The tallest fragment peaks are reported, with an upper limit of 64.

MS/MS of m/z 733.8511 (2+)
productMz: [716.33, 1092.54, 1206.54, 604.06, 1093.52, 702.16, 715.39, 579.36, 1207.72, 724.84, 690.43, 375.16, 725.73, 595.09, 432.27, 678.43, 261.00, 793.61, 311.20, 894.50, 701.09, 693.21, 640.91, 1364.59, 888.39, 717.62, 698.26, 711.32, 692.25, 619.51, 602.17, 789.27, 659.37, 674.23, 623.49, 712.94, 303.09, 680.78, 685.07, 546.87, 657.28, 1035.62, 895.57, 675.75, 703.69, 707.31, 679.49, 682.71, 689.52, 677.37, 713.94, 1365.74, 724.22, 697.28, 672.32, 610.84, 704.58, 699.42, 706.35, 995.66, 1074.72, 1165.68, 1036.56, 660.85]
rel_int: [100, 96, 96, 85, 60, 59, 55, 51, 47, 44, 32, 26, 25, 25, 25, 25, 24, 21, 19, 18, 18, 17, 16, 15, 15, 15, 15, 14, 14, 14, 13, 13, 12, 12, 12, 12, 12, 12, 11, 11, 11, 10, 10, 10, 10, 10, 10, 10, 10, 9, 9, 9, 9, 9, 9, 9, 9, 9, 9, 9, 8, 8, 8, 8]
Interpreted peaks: y2 (303.09), y3 (432.27), y4 (579.36), y5 (678.43), y7 (894.50), y9 (1092.54), y9^2 (546.87), y10 (1206.54), y10^2 (604.06), y11^2 (677.37), b3 (375.16), b6 (674.23), b7 (789.27), b8 (888.39), b9 (1035.62), b6-17 (657.28), parent-18^2 (724.84), y5 iso1 (679.49), y7 iso1 (895.57), b9 iso1 (1036.56), y9 iso1 (1093.52), y10 iso1 (1207.72)
Match: LM[Oxidation]NPTTDVFEQR
Confidence: 99%
Monoisotopic mass: 1465.6871 Da; Explained intensity: 49%; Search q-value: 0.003; Order taken from the database: P4-T5, Q11-R12

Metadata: The study tests whether combining two parallel protein extraction methods, a heat/thaw/phenol/chloroform method and a surfactant-based method, increases the diversity of proteins identified from grassland soil with a well-sequenced metagenome. Soil from a control plot was extracted, and label-free LC-MS/MS was searched against a metagenome-derived database. Sample conditions: organism: uncultivated soil bacteria; material: soil (bacterial protein); setting: grassland soil, untreated control area, 5-10 cm depth. Proteolysis was carried out with trypsin. The peptides were measured on LTQ Orbitrap. Fragment tolerance: 0.5 m/z.